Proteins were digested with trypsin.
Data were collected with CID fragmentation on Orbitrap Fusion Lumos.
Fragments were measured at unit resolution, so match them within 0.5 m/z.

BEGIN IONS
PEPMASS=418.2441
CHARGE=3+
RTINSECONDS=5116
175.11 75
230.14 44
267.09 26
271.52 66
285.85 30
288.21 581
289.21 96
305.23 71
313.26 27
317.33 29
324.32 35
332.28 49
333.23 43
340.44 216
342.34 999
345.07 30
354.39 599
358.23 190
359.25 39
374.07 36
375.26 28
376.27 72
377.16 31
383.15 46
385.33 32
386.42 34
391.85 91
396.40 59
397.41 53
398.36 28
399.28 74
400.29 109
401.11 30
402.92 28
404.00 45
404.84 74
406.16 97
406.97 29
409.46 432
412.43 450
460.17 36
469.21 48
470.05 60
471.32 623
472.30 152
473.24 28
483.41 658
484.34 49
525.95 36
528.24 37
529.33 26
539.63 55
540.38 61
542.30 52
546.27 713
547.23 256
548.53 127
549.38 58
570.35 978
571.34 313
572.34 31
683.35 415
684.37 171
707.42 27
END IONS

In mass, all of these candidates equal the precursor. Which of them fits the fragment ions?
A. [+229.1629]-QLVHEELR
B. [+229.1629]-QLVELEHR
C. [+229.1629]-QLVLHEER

A

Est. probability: 99%
Marked peaks: {"y_1": 175.11, "y_2": 288.21, "y_4": 546.27, "y_5": 683.35, "y_5^2": 342.34, "y_6^2": 391.85, "b_1": 358.23, "b_2": 471.32, "b_3": 570.35, "b_4": 707.42, "b_4^2": 354.39, "b_6^2": 483.41, "y_3-18": 399.28, "y_3-17": 400.29, "parent-18^3": 412.43, "b_1 M+1": 359.25, "y_3-17 M+1": 401.11, "b_2 M+1": 472.30, "y_4 M+1": 547.23, "b_3 M+1": 571.34, "y_5 M+1": 684.37}